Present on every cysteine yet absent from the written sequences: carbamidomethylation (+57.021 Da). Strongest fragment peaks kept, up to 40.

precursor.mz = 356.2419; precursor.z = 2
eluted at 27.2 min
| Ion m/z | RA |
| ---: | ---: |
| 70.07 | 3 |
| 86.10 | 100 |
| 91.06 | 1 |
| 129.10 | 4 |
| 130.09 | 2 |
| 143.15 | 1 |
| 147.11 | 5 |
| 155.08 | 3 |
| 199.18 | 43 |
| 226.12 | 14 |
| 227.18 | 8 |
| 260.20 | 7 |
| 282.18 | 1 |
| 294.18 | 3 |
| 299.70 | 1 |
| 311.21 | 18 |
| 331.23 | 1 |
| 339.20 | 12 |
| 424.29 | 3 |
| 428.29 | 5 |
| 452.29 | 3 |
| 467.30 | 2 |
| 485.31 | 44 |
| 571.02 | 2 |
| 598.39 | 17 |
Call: LLGPAIK
P(correct): 0.99
Calculated mass: 710.4691 Da | Precursor mass error: +0.3 ppm | Bonds covered: 6 of 6 | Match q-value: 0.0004 | Protein's organism: Sordaria macrospora
Explained peaks: 147.11 (y1); 260.20 (y2); 331.23 (y3); 428.29 (y4); 485.31 (y5); 598.39 (y6); 299.70 (y6²⁺); 227.18 (b2); 452.29 (b5); 129.10 (y1-H2O); 130.09 (y1-NH3); 199.18 (a2); 424.29 (a5); 155.08 (int GP); 226.12 (int GPA); 282.18 (int PAI); 339.20 (int LGPA); 70.07 (immonium P); 86.10 (immonium L/I)

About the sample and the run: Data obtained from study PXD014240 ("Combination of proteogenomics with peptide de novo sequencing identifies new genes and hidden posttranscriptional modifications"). The material is from Sordaria macrospora. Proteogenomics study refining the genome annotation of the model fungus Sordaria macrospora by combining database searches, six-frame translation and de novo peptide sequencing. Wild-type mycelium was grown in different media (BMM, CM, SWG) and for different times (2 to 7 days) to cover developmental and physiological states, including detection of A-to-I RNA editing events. Sample details: strain: R19027 (wild type); genotype: wild type; genome: PRJNA391581; material: mycelium; time: 7 days; medium: BMM liquid medium; method: trypsin digestion, pH 8. The digest was prepared with trypsin.